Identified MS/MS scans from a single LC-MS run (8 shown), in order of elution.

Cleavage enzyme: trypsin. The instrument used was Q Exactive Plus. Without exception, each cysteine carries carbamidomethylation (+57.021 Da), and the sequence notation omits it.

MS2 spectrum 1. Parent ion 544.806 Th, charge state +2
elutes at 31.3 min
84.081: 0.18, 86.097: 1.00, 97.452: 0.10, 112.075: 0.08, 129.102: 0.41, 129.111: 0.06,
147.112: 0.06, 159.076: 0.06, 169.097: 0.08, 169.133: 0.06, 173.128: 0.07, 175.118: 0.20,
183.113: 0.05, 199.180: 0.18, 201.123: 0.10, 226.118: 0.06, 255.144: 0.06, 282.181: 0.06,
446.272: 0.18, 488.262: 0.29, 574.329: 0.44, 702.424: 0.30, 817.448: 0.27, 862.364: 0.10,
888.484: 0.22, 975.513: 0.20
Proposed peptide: ISADKQTLGR, 0.99
Formula: C45H81N15O16; Theoretical neutral mass: 1087.5986 Da; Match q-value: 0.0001
Identified fragments: 84.081 [imm K-NH3] | 86.097 [imm L/I] | 159.076 [int. SA] | 173.128 [a2] | 175.118 [y1] | 183.113 [b2-H2O] | 201.123 [b2] | 446.272 [y4] | 488.262 [y9++] | 574.329 [y5] | 702.424 [y6] | 817.448 [y7] | 888.484 [y8] | 975.513 [y9]

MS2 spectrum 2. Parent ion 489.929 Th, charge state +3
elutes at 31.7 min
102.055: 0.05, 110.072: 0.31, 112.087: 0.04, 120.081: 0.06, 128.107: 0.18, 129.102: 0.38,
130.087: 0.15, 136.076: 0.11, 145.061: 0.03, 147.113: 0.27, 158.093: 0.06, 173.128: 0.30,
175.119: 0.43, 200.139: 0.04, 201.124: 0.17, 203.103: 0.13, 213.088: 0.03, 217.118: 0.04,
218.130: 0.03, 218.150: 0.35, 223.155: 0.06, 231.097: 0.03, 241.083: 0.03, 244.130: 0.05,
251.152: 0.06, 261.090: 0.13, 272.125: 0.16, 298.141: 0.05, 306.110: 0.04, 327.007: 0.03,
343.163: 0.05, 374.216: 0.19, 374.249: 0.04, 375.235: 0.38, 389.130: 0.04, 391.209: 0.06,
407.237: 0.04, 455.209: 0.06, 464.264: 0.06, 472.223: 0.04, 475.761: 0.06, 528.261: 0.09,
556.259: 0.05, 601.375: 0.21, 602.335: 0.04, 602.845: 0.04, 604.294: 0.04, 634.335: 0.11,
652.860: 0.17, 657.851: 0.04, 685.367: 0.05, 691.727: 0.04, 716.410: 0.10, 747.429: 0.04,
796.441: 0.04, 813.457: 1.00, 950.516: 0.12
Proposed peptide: VTGM[Oxidation]LHPDKAQVR, 0.99
Formula: C62H106N20O19S; Theoretical neutral mass: 1466.7664 Da; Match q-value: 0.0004
Identified fragments: 110.072 [imm H] | 112.087 [imm R-NH3] | 158.093 [y1-NH3] | 173.128 [a2] | 175.119 [y1] | 200.139 [int. KA] | 201.124 [b2] | 213.088 [int. PD] | 223.155 [int. LH-CO] | 244.130 [int. DK] | 251.152 [int. LH] | 306.110 [int. TGM[Oxidation]] | 407.237 [y7++] | 455.209 [int. GM[Oxidation]LH] | 475.761 [y8++] | 601.375 [y5] | 602.335 [y11-CH4SO++] | 634.335 [y11++] | 716.410 [y6] | 796.441 [y7-NH3] | 813.457 [y7] | 950.516 [y8]

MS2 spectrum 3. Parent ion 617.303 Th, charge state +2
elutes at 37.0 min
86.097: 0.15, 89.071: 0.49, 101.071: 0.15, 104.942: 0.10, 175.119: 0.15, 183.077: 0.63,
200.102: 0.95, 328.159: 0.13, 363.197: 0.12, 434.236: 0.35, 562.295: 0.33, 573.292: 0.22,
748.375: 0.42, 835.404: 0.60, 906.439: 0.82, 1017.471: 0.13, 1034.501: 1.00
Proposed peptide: AQQASWQASTR, 0.99
Formula: C51H80N18O18; Theoretical neutral mass: 1232.5898 Da; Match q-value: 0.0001
Identified fragments: 101.071 [imm Q] | 175.119 [y1] | 183.077 [b2-NH3] | 200.102 [b2] | 328.159 [b3] | 363.197 [y3] | 434.236 [y4] | 562.295 [y5] | 748.375 [y6] | 835.404 [y7] | 906.439 [y8] | 1017.471 [y9-NH3] | 1034.501 [y9]

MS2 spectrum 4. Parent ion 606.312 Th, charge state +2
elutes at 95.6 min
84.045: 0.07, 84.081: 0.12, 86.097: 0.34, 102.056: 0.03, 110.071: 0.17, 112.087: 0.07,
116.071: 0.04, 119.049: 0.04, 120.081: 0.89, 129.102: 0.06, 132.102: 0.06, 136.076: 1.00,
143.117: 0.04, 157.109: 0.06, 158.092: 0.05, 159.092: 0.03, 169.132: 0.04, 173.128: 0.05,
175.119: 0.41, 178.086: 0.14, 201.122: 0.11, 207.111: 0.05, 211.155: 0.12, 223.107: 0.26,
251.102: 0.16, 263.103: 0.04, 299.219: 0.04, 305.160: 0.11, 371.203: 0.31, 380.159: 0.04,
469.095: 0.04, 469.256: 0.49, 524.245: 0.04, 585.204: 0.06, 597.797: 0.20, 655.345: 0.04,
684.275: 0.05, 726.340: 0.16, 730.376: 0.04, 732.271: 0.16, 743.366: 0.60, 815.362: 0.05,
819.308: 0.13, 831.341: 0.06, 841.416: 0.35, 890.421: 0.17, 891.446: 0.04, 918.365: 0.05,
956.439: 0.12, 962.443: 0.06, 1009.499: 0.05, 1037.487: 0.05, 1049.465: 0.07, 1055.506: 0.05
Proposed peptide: RVDGSIDFFR, 0.99
Formula: C54H82N16O16; Theoretical neutral mass: 1210.6095 Da; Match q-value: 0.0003
Identified fragments: 86.097 [imm L/I] | 112.087 [imm R-NH3] | 120.081 [imm F] | 157.109 [y1-H2O] | 158.092 [y1-NH3] | 173.128 [int. SI-CO] | 175.119 [y1] | 201.122 [int. SI] | 263.103 [int. DF] | 305.160 [y2-NH3] | 371.203 [b3] | 469.256 [y3] | 597.797 [p-NH3++] | 726.340 [b7-NH3] | 743.366 [b7] | 841.416 [y7] | 890.421 [b8] | 956.439 [y8] | 1009.499 [a9] | 1037.487 [b9] | 1055.506 [y9]

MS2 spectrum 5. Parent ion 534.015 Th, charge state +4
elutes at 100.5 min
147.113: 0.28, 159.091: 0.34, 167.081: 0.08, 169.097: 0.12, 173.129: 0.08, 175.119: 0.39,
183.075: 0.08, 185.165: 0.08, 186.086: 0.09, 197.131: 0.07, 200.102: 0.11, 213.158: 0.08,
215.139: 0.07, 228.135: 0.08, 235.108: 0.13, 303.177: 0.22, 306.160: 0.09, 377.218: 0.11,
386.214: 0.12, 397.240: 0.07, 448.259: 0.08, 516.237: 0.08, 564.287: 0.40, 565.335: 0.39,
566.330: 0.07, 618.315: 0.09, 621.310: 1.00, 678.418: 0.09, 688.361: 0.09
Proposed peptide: APPSIVLGQEQDNYGGGFQR, 0.90
Formula: C93H141N27O31; Theoretical neutral mass: 2132.0287 Da; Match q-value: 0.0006
Identified fragments: 169.097 [b2] | 175.119 [y1] | 185.165 [int. IV-CO] | 186.086 [int. GQ] | 213.158 [int. IV] | 303.177 [y2] | 448.259 [b5-H2O] | 564.287 [y5] | 565.335 [b6] | 621.310 [y6] | 678.418 [b7]

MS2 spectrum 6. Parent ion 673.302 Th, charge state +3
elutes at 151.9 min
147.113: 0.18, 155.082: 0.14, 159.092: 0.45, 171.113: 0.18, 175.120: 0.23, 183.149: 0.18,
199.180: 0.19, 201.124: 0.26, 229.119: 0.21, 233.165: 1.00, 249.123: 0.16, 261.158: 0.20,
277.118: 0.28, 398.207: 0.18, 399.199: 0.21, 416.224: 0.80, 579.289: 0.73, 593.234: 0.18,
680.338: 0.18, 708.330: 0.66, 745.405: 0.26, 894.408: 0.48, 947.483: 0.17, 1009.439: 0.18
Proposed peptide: QYGFDGLDLDWEYPGSR, 0.90
Formula: C92H124N22O30; Theoretical neutral mass: 2016.8854 Da; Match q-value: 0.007
Identified fragments: 155.082 [int. PG] | 159.092 [imm W] | 171.113 [int. GL] | 175.120 [y1] | 201.124 [int. LD-CO] | 229.119 [int. LD] | 399.199 [y4-NH3] | 416.224 [y4] | 579.289 [y5] | 593.234 [b5-H2O] | 708.330 [y6] | 894.408 [y7] | 1009.439 [y8]

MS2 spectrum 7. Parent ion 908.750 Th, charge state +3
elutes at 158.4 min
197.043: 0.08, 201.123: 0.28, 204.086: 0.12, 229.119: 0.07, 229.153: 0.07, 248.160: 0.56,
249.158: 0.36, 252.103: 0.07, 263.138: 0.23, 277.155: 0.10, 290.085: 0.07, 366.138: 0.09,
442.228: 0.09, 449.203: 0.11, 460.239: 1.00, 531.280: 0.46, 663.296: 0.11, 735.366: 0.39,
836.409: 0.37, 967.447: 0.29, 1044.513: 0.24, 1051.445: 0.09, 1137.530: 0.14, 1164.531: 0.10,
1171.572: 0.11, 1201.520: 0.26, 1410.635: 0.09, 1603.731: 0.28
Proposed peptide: YLGDVDATM[Oxidation]SILDISM[Oxidation]MTGFAPDTK, 0.85; alternatively something else, 0.15
Formula: C117H186N26O42S3; Theoretical neutral mass: 2723.2380 Da; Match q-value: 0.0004
Identified fragments: 201.123 [int. SI] | 229.119 [int. LD] | 248.160 [y2] | 249.158 [a2] | 277.155 [b2] | 442.228 [y4-H2O] | 449.203 [b4] | 460.239 [y4] | 531.280 [y5] | 663.296 [b6] | 735.366 [y7] | 836.409 [y8] | 967.447 [y9] | 1051.445 [b10-H2O] | 1164.531 [b11-H2O] | 1201.520 [y11] | 1410.635 [b13]

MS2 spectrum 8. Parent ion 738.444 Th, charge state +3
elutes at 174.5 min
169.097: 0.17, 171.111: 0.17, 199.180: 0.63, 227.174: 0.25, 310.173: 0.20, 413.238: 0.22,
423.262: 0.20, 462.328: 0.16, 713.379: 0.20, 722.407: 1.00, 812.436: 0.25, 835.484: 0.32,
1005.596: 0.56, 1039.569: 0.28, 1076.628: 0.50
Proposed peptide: IIPAIATSTAVVAGLLGLELYK, 0.90
Formula: C104H177N23O29; Theoretical neutral mass: 2212.3083 Da; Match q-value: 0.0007
Identified fragments: 169.097 [int. PA] | 171.111 [int. AV] | 199.180 [a2] | 227.174 [b2] | 310.173 [y2] | 413.238 [int. LGLE] | 423.262 [y3] | 722.407 [y6] | 835.484 [y7] | 1005.596 [y9] | 1076.628 [y10]